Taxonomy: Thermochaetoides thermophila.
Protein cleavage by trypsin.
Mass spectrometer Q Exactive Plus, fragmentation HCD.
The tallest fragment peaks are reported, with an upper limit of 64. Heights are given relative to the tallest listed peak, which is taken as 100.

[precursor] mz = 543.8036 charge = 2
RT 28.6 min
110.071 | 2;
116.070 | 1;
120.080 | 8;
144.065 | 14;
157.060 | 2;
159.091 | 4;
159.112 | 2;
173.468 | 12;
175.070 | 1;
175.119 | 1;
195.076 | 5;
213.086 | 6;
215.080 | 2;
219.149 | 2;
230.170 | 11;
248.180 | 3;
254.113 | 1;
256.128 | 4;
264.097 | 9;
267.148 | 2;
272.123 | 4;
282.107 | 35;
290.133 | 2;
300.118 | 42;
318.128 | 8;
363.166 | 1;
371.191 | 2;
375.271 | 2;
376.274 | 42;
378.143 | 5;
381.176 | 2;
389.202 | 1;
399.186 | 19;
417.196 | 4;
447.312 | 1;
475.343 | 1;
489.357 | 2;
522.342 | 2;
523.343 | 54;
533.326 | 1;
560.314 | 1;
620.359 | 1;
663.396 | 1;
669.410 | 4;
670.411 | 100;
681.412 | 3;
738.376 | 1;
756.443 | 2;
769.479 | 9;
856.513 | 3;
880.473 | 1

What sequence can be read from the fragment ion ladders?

Precursor record: m/z 543.8036 | charge 2+ | neutral mass 1085.593 Da.

From a start of water plus a proton (19.018), the y ions read from the C-terminal end:
y1 376.274: +357.256 = K(+229.16)
y2 523.343: +147.069 = F
y3 670.411: +147.068 = F
y4 769.479: +99.068 = V
y5 856.513: +87.034 = S
From the last y ion to the whole peptide (MH+): 230.09 = possibly E + T

b series read N-terminus first; origin at a proton (1.007):
b1 144.065: +143.058 = T with the terminal +42.01
b3 318.128: +174.063 = tentatively S + S
b4 417.196: +99.068 = V
Last b ion to whole peptide (MH+, less water): 651.39 = an unread stretch

Across the two ladders, b 144.065 to the complement of y 856.513: 87.03 = S

It matches (ac)-TSSVFFK(tmt), which is 1085.596 Da by calculation.

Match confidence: confident, 99%
Ions assigned: 116.070 -> a1 | 120.080 -> imm. F | 144.065 -> b1 | 157.060 -> int SS-H2O | 175.070 -> int SS | 213.086 -> b2-H2O | 230.170 -> intact tag | 290.133 -> a3 | 300.118 -> b3-H2O | 318.128 -> b3 | 376.274 -> y1 | 389.202 -> a4 | 399.186 -> b4-H2O | 417.196 -> b4 | 523.343 -> y2 | 670.411 -> y3 | 769.479 -> y4 | 856.513 -> y5